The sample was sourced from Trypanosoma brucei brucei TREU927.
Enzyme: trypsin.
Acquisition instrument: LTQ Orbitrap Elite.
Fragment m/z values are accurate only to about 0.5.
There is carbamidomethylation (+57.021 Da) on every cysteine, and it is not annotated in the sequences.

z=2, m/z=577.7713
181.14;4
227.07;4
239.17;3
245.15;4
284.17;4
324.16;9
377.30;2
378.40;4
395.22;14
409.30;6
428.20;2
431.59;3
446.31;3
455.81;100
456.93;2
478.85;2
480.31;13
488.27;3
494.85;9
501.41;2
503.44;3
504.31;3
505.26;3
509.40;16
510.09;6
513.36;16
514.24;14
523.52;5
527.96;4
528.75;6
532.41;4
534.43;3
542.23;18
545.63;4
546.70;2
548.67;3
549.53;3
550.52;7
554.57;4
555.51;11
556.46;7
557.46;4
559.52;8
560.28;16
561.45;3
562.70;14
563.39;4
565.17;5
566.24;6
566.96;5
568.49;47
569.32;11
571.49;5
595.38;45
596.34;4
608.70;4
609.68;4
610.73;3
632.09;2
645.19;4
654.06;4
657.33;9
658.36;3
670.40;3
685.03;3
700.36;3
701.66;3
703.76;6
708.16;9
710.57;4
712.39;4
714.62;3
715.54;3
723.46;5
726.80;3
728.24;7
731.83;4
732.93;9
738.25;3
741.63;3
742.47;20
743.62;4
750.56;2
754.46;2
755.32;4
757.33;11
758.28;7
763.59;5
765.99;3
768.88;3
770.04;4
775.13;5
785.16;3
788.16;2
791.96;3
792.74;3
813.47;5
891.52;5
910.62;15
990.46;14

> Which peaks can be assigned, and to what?
409.30 is y3, 480.31 is y4, 595.38 is y5, 742.47 is y6, 813.47 is y7, 910.62 is y8, 455.81 is y8²⁺, 513.36 is y9²⁺, 245.15 is b2, 560.28 is b5, 227.07 is b2-H2O, 324.16 is b3-H2O, 395.22 is b4-H2O, 542.23 is b5-H2O, 657.33 is b6-H2O, 990.46 is b9-H2O, 568.49 is prec-H2O²⁺, 561.45 is b5 13C, 596.34 is y5 13C, 658.36 is b6-H2O 13C, 743.62 is y6 13C

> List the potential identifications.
{"EDPAFDAYVK": "very high"}

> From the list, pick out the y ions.
y3, y4, y5, y6, y7, y8 and y9.

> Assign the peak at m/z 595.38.
At m/z 595.38 the ion is y5, which denotes the last 5 residues (DAYVK), charge 1+.

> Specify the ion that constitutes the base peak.
The ion y8²⁺ accounts for m/z 455.81: the last 8 residues (PAFDAYVK), charge 2+.